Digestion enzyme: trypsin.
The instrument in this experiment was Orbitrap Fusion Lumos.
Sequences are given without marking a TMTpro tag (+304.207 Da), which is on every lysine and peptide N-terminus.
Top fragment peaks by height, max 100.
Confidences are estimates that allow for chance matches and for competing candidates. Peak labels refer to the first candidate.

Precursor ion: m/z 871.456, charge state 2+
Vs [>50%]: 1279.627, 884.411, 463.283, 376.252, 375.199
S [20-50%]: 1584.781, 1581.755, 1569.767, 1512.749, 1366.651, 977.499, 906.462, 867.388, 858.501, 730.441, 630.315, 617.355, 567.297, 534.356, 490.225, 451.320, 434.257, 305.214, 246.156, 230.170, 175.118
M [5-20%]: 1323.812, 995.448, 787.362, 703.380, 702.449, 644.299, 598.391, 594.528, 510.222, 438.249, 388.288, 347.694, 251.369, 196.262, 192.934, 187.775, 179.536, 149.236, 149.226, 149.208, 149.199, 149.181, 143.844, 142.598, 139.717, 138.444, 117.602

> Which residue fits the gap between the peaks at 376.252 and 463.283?
Here the gap is 87.031, a match for serine (S) with its residue mass of 87.032.

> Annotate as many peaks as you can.
884.411 y(8) | 1279.627 y(12) | 376.252 b(1) | 463.283 b(2) | 375.199 y(3) | 858.501 b(6) | 1366.651 y(13) | 246.156 y(2) | 730.441 b(5) | 305.214 tag ion | 617.355 b(4) | 867.388 y(8)-NH3 | 490.225 y(4) | 175.118 y(1) | 995.448 y(9)-NH3 | 510.222 internal PPAED | 702.449 a(5) | 787.362 y(7)

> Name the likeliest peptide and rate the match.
{"ASPGLQPPAEDEAR": "99%"}

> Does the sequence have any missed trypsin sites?
No missed cleavages.

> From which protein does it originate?
Ryanodine receptor 1 (Ryr1, E9PZQ0), residues 1312 to 1325.

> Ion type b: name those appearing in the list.
b1, b2, b4, b5 and b6.